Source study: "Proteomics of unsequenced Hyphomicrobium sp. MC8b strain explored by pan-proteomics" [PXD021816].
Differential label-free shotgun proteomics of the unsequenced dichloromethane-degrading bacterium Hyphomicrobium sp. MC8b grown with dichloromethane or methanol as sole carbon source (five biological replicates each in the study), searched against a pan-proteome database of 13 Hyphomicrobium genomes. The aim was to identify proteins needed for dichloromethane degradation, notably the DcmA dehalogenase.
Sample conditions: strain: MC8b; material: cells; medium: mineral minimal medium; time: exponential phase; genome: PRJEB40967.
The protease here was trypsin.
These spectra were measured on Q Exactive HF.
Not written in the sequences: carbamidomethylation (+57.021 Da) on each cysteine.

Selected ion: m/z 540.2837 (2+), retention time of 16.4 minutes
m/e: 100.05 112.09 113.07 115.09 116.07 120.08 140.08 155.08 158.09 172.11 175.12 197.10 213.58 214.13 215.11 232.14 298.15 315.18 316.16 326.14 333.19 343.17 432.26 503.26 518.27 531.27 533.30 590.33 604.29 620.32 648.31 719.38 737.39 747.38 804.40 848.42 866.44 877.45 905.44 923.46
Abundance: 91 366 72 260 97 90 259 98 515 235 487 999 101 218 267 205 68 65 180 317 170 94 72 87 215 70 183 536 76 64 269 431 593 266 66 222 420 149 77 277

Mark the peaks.
175.12: y1 +R, 232.14: y2 +G, 333.19: y3 +T, 432.26: y4 +V, 533.30: y5 +T, 590.33: y6 +G, 737.39: y7 +F, 866.44: y8 +E, 214.13: b2 +GR, 343.17: b3 +E, 648.31: b6 +FGT, 747.38: b7 +V, 848.42: b8 +T, 905.44: b9 +G, 158.09: y1-17, 215.11: y2-17, 316.16: y3-17, 719.38: y7-18, 503.26: y9-17^2+, 197.10: b2-17, 326.14: b3-17, 315.18: a3, 620.32: a6, 877.45: a9, 531.27: prec-18^2+, 112.09: Imm-R-17, 120.08: Imm-F

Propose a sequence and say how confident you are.
GREFGTVTGR [near certain, 99%]

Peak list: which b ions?
b2, b3, b6, b7, b8 and b9.